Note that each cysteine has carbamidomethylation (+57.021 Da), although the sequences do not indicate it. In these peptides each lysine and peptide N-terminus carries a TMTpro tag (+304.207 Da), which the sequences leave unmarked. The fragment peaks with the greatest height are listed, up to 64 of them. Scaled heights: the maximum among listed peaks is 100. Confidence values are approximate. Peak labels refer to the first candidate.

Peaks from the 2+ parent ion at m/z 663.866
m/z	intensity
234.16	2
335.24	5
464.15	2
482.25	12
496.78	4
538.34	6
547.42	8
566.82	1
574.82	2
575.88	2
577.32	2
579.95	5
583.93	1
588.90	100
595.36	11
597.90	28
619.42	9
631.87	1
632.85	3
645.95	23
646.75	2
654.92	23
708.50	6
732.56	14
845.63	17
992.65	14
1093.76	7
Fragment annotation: y_2+ (234.16) | y_3+ (335.24) | y_4+ (482.25) | y_5-H2O+ (577.32) | y_5+ (595.36) | b_3+ (619.42) | prec-H2O++ (654.92) | y_6+ (708.50) | b_4+ (732.56) | b_5+ (845.63) | b_6+ (992.65) | b_7+ (1093.76)
Potential peptides:
1) NTVIIM(ox)TTN (99%)
PTMs: oxidation on M6
Elemental formula: C50[13C]7H100N12[15N]2O19S
Theoretical neutral mass: 1325.7185 Da
Intensity explained: 39%
Backbone bonds with an ion: 5 of 8
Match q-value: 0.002
Order taken from the database: N1-V3, T8-N9

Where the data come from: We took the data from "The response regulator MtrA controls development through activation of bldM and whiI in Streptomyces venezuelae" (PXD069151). Sample from Streptomyces venezuelae. Recorded for this sample: strain: NRRL B-65442; material: mycelium from agar colonies; time: 5 days; mixed channels: wild type and mtrA deletion, each on MYM agar and R2YE agar; genome: NZ_CP018074.1. Protein digestion was performed with trypsin. Recorded with CID fragmentation (instrument: Orbitrap Eclipse). The fragment scans are low resolution (about ±0.5 m/z).